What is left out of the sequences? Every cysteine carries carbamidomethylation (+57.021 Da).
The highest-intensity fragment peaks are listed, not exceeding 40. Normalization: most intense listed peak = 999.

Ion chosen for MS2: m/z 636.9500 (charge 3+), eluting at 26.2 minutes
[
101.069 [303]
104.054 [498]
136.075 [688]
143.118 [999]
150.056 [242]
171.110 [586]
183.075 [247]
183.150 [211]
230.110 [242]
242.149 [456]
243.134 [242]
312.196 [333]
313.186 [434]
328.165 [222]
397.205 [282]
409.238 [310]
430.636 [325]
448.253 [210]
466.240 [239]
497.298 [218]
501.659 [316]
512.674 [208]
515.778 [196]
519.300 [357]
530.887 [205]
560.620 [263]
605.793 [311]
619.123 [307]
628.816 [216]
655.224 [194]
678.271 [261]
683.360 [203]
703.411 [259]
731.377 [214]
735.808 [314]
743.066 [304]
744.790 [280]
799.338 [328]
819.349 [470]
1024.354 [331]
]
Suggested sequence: GIAAQPLYAGYCNHENM
Reliability: 90%
Could also be: none
Chemical formula: C82H121N23O26S2; Calculated mass: 1907.8295 Da; Matched intensity: 37%; Bonds covered: 5 of 16; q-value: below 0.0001; Protein: Beta-hexosaminidase subunit beta (HEXB, P07686); Location: 540-556; Species: Homo sapiens; Measured neutral mass: 1907.828 Da; Order taken from the database: G1-I2, Q5-A9, G10-N16
Fragment ions:
[
101.069 [303] Imm-Q
104.054 [498] Imm-M
136.075 [688] Imm-Y
143.118 [999] a(2)
150.056 [242] y(1)
171.110 [586] b(2)
183.075 [247] unassigned
183.150 [211] unassigned
230.110 [242] unassigned
242.149 [456] b(3)
243.134 [242] unassigned
312.196 [333] unassigned
313.186 [434] b(4)
328.165 [222] unassigned
397.205 [282] unassigned
409.238 [310] unassigned
430.636 [325] unassigned
448.253 [210] unassigned
466.240 [239] unassigned
497.298 [218] unassigned
501.659 [316] unassigned
512.674 [208] y(8)++
515.778 [196] unassigned
519.300 [357] unassigned
530.887 [205] unassigned
560.620 [263] unassigned
605.793 [311] unassigned
619.123 [307] unassigned
628.816 [216] unassigned
655.224 [194] unassigned
678.271 [261] unassigned
683.360 [203] unassigned
703.411 [259] unassigned
731.377 [214] unassigned
735.808 [314] unassigned
743.066 [304] unassigned
744.790 [280] unassigned
799.338 [328] unassigned
819.349 [470] unassigned
1024.354 [331] y(8)
]

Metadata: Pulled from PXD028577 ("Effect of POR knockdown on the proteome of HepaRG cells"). The biological source of the sample is Homo sapiens. Sample details: strain: HepaRG; material: differentiated HepaRG cells. Protein cleavage by trypsin. Instrument used: 6550 iFunnel Q-TOF LC/MS.